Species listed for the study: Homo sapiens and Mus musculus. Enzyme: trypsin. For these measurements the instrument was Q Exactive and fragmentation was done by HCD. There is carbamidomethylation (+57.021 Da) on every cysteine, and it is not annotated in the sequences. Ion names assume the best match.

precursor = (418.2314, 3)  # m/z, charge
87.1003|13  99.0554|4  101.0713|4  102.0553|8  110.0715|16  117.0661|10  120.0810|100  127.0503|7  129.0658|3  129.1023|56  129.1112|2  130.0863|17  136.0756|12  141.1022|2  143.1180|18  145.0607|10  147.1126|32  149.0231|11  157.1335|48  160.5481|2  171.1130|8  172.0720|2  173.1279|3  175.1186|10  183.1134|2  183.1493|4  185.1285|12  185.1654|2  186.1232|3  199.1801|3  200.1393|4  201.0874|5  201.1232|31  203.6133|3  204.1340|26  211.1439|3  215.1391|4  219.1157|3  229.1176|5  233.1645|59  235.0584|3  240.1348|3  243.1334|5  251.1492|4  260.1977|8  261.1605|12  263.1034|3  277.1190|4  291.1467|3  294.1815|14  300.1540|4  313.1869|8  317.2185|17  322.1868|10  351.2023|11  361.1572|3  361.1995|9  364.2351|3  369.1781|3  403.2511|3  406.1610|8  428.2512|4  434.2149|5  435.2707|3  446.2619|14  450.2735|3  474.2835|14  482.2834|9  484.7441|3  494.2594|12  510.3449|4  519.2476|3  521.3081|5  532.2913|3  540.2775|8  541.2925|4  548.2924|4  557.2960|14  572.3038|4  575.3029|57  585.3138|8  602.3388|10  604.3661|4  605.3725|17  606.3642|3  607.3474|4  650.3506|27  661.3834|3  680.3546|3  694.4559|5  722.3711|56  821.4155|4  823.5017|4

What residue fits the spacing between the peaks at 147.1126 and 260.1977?
The separation is 113.0851, consistent with leucine or isoleucine (L/I) at residue mass 113.0841.

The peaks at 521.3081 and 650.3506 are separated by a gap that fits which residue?
Delta = 129.0425; match: glutamate (E) (residue mass 129.0426).

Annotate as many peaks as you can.
y1 = 147.11, y2 = 260.20, b2^2 = 129.10, b4 = 521.31, b4^2 = 261.16, b5 = 650.35, y1-NH3 = 130.09, imm. E = 102.06, imm. Y = 136.08

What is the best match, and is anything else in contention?
KKYTEDLDIK
Conf.: 0.95
Close rivals: -

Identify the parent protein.
Chromodomain-helicase-DNA-binding protein 8 (CHD8, Q9HCK8, Homo sapiens), residues 583 to 592 (shared; other genes: 1).

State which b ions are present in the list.
b2, b4 and b5.